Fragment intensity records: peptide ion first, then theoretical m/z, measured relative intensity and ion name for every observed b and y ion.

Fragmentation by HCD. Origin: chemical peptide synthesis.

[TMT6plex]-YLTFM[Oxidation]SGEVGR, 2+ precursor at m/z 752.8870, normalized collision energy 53
393.234  1000 (b1) | 175.119  650 (y1) | 506.318  420 (b2) |
517.273  390 (y5) | 331.209  370 (y3) | 607.365  330 (b3) |
232.140  160 (y2) | 604.305  110 (y6) | 754.434  110 (b4) |
460.251  50 (y4)

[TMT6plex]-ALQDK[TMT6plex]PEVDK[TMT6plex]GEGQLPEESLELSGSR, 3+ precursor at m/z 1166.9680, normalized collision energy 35
657.377  1000 (b4) | 1023.039  824 (y17++) | 1203.585  824 (y11) |
1092.117  412 (b14++) | 519.289  353 (y5) | 1454.826  353 (b9) |
301.207  294 (b1) | 727.916  294 (b9++) | 848.447  294 (y8) |
999.577  294 (b12++) | 1014.635  294 (b5) | 1148.659  294 (b15++) |
414.291  235 (b2) | 1501.749  235 (y14) | 175.119  177 (y1) |
406.204  177 (y4) | 542.350  177 (b3) | 620.869  177 (b7++) |
977.490  177 (y9) | 1243.135  177 (y21++) | 1316.669  177 (y12) |
507.821  118 (b5++) | 906.545  118 (b10++) | 1028.088  118 (b13++) |
1080.553  118 (y18++) | 1240.730  118 (b7) | 319.172  59 (y3) |
648.331  59 (y6) | 935.056  59 (b11++) | 1106.532  59 (y10) |
1130.087  59 (y19++) | 1326.228  59 (b18++)

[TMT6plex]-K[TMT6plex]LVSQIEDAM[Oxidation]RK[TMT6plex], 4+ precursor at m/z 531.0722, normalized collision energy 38
686.416  1000 (b8++) | 507.839  615 (b5++) | 375.728  385 (y4++) |
400.294  385 (b3++) | 350.760  308 (b2++) | 564.381  308 (b6++) |
628.903  308 (b7++) | 376.276  231 (y1) | 294.218  154 (b1++) |
443.810  154 (b4++) | 266.692  77 (y2++)

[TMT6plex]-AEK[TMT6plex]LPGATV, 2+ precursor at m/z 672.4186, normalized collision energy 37
450.800  1000 (b4++) | 563.355  560 (b7++) | 527.837  510 (b6++) |
444.245  310 (y5) | 613.879  270 (b8++) | 430.250  230 (b2) |
301.207  210 (b1) | 219.134  160 (y2) | 787.508  120 (b3) |
900.592  110 (b4) | 499.326  100 (b5++) | 557.329  40 (y6) |
914.587  40 (y7) | 1043.630  40 (y8) | 118.086  20 (y1) |
1054.666  20 (b6) | 1125.703  20 (b7) | 290.171  10 (y3)

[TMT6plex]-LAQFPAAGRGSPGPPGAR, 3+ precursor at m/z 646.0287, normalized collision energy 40
542.350  1000 (b3) | 175.119  925 (y1) | 720.401  836 (b13++) |
689.418  731 (b4) | 651.357  582 (y7) | 343.254  478 (b1) |
797.416  463 (y17++) | 795.411  433 (y9) | 414.291  388 (b2) |
624.334  299 (y14++) | 554.305  224 (y6) | 497.283  194 (y5) |
697.868  179 (y15++) | 857.508  179 (b6) | 881.484  164 (b17++) |
643.364  134 (b11++) | 761.897  134 (y16++) | 249.145  104 (y5++) |
400.230  104 (y4) | 326.182  90 (y7++) | 571.338  90 (b9++) |
738.389  90 (y8) | 845.965  90 (b16++) | 928.545  75 (b7) |
1247.660  75 (y14) | 540.289  60 (y12++) | 768.928  60 (b14++) |
985.567  60 (b8) | 575.807  30 (y13++) | 817.454  30 (b15++)

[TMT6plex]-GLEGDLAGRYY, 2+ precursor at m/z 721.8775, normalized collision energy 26
701.367  1000 (b5) | 742.388  920 (y6) | 549.809  390 (b9++) |
914.437  210 (y8) | 631.341  180 (b10++) | 529.318  170 (b3) |
814.451  150 (b6) | 885.488  130 (b7) | 345.145  100 (y2) |
1043.479  80 (y9) | 400.276  60 (b2) | 942.509  60 (b8) |
287.192  50 (b1) | 1156.563  40 (y10) | 558.267  30 (y4) |
629.304  30 (y5) | 182.081  20 (y1) | 501.246  20 (y3) |
586.340  20 (b4)

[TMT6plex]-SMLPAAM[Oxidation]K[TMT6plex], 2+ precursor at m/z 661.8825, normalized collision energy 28
561.327  1000 (b3) | 762.438  470 (y5) | 448.243  450 (b2) |
317.202  210 (b1) | 376.276  120 (y1) | 800.454  70 (b6) |
875.522  70 (y6) | 381.723  60 (y5++) | 729.417  60 (b5) |
523.311  50 (y2) | 658.380  30 (b4) | 665.385  30 (y4) |
1006.563  30 (y7) | 438.265  20 (y6++) | 947.489  20 (b7)

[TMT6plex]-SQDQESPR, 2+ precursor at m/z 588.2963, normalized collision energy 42
560.288  1000 (b3) | 175.119  550 (y1) | 817.389  550 (b5) |
616.305  460 (y5) | 272.172  420 (y2) | 359.204  400 (y3) |
688.346  350 (b4) | 445.261  340 (b2) | 317.202  300 (b1) |
904.421  180 (b6)

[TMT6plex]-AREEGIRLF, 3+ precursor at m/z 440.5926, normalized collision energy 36
605.377  1000 (y5) | 386.711  872 (b5++) | 443.253  628 (b6++) |
166.086  500 (y1) | 435.271  385 (y3) | 229.158  359 (b2++) |
358.200  359 (b4++) | 734.420  321 (y6) | 301.207  308 (b1) |
548.355  205 (y4) | 863.462  205 (y7) | 293.679  154 (b3++) |
279.170  141 (y2) | 510.285  128 (y8++) | 885.499  90 (b6) |
772.415  77 (b5) | 303.192  26 (y5++) | 521.304  26 (b7++) |
457.308  13 (b2) | 577.846  13 (b8++) | 586.351  13 (b3) |
715.394  13 (b4)

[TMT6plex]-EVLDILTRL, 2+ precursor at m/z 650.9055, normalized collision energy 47
686.392  1000 (b4) | 502.335  390 (y4) | 359.213  350 (b1) |
458.281  240 (b2) | 615.419  240 (y5) | 799.476  160 (b5) |
571.365  120 (b3) | 730.446  60 (y6) | 288.203  50 (y2) |
389.251  50 (y3) | 942.598  40 (y8) | 843.530  30 (y7) |
132.102  20 (y1)

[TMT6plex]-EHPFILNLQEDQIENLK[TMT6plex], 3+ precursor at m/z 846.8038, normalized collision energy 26
732.445  1000 (y4) | 847.441  1000 (b12++) | 540.806  710 (b7++) |
376.276  570 (y1) | 597.348  500 (b8++) | 783.412  450 (b11++) |
603.403  440 (y3) | 903.983  410 (b13++) | 845.529  380 (y5) |
661.377  370 (b9++) | 725.898  370 (b10++) | 427.242  340 (b5++) |
496.272  310 (b2) | 483.784  240 (b6++) | 489.360  230 (y2) |
968.504  220 (b14++) | 1088.615  220 (y7) | 370.700  210 (b4++) |
1217.657  200 (y8) | 853.477  190 (b5) | 966.561  170 (b6) |
1082.068  150 (b16++) | 973.588  130 (y6) | 1025.526  130 (b15++) |
1080.604  120 (b7) | 740.393  110 (b4) | 1193.688  110 (b8) |
1345.716  110 (y9) | 1321.747  60 (b9) | 359.213  40 (b1) |
673.362  40 (y9++) | 729.904  30 (y10++) | 1458.800  30 (y10) |
1565.816  30 (b11) | 1572.843  30 (y11) | 487.298  20 (y6++) |
843.467  20 (y12++) | 1022.070  20 (y15++) | 1450.789  20 (b10) |
423.268  10 (y5++) | 544.811  10 (y7++) | 593.324  10 (b3) |
609.332  10 (y8++) | 786.925  10 (y11++) | 1090.599  10 (y16++) |
1693.875  10 (b12)

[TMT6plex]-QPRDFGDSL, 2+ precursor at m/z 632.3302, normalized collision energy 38
523.267  1000 (b7++) | 358.229  370 (b1) | 363.708  340 (b4++) |
906.432  160 (y8) | 219.134  120 (y2) | 566.783  80 (b8++) |
132.102  60 (y1) | 465.753  40 (b6++) | 1045.526  30 (b7) |
437.243  20 (b5++) | 455.282  10 (b2) | 726.410  10 (b4) |
930.500  10 (b6)